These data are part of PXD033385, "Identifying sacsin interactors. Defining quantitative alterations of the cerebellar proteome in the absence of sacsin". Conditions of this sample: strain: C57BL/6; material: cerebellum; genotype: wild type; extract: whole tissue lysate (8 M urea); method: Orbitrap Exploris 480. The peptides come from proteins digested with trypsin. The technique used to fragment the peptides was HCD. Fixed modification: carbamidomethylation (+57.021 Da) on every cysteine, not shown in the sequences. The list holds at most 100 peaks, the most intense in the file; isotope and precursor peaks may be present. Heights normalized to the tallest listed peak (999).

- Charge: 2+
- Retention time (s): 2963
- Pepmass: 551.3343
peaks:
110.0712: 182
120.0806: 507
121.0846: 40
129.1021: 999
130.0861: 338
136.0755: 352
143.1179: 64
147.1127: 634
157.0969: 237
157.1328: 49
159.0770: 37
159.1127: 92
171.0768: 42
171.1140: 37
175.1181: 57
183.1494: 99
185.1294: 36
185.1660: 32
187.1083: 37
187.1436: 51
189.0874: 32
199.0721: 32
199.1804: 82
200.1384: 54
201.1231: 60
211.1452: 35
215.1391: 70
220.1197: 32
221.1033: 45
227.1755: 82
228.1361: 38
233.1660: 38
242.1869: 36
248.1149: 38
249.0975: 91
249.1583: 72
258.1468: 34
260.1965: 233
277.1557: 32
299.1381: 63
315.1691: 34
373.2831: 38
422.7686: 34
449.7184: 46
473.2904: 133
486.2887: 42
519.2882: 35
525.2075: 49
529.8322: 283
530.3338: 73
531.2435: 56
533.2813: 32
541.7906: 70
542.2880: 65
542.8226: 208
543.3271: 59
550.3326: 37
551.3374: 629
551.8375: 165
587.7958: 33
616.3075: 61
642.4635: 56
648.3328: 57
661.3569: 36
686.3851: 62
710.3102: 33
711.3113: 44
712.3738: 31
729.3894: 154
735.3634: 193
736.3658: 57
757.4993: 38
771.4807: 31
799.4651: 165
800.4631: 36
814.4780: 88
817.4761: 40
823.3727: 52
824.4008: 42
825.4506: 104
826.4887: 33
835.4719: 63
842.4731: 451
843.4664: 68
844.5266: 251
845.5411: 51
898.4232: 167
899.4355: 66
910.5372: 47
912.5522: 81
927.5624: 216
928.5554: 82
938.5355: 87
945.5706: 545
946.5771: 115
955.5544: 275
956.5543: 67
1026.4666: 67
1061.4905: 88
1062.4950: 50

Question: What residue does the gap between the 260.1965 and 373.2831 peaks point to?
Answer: The gap amounts to 113.0866; the matching residue is leucine or isoleucine (L/I) at residue mass 113.0841.

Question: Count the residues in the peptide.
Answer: Residue count: 9.

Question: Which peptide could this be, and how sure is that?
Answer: (carb)-ITSDRLLIK - good, 90%

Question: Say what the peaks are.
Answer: a1 at 129.10, y1-NH3 at 130.09, y1 at 147.11, b1 at 157.10, internal TS-H2O at 171.08, internal TS at 189.09, internal LL-CO at 199.18, internal LL at 227.18, y2-H2O at 242.19, b2 at 258.15, y2 at 260.20, y3 at 373.28, y7 2+ at 422.77, y8 2+ at 473.29, precursor-NH3 2+ at 542.82, precursor-NH3 2+ iso1 at 543.33, precursor 2+ at 551.34, precursor 2+ iso1 at 551.84, b5 at 616.31, y5 at 642.46, b6-NH3 at 712.37, b6 at 729.39, y6 at 757.50, a7 at 814.48, b7-NH3 at 825.45, b7 at 842.47, y7 at 844.53, y8-H2O at 927.56, b8-NH3 at 938.54, y8 at 945.57, y8 iso1 at 946.58, b8 at 955.55, b8 iso1 at 956.55